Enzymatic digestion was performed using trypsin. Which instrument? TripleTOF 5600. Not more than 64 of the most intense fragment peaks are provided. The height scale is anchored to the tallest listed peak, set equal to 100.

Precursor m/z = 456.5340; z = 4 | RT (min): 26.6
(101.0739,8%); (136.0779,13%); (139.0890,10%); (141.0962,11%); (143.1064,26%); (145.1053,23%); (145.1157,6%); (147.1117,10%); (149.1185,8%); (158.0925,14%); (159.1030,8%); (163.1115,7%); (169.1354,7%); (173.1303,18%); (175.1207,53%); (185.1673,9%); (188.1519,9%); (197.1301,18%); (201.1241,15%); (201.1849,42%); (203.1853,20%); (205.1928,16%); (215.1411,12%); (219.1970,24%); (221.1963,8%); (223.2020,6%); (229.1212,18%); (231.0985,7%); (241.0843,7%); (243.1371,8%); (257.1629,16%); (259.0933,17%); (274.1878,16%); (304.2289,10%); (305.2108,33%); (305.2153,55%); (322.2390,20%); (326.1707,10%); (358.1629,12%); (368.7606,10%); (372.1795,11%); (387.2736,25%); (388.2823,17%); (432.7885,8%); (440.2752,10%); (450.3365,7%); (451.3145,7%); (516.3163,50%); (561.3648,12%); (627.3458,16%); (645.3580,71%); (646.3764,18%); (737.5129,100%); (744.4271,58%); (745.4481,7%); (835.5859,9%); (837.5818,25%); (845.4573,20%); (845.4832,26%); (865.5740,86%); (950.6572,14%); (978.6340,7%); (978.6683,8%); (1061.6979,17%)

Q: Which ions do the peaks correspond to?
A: 175.1207 y1 | 274.1878 y2 | 387.2736 y3 | 516.3163 y4 | 645.3580 y5 | 744.4271 y6 | 845.4832 y7 | 737.5129 b1 | 865.5740 b2 | 978.6683 b3 | 158.0925 y1-NH3 | 257.1629 y2-NH3 | 627.3458 y5-H2O | 1061.6979 b4-H2O | 837.5818 a2 | 950.6572 a3 | 173.1303 internal-TV-CO | 197.1301 internal-IT-H2O | 201.1241 internal-TV | 215.1411 internal-IT | 229.1212 internal-VE | 231.0985 internal-EE-CO | 241.0843 internal-EE-H2O | 243.1371 internal-EL | 259.0933 internal-EE | 358.1629 internal-VEE | 372.1795 internal-EEL | 305.2153 cleaved tag

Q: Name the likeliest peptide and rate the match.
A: (itraq8)-K(itraq8)QITVEELVR
Assignment confidence: confident

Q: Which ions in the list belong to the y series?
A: y1, y2, y3, y4, y5, y6 and y7.

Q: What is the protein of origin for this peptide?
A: Plectin (PYGM, A0ABI7VTX6), residues 4276 to 4285.

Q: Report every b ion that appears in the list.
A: b1, b2 and b3.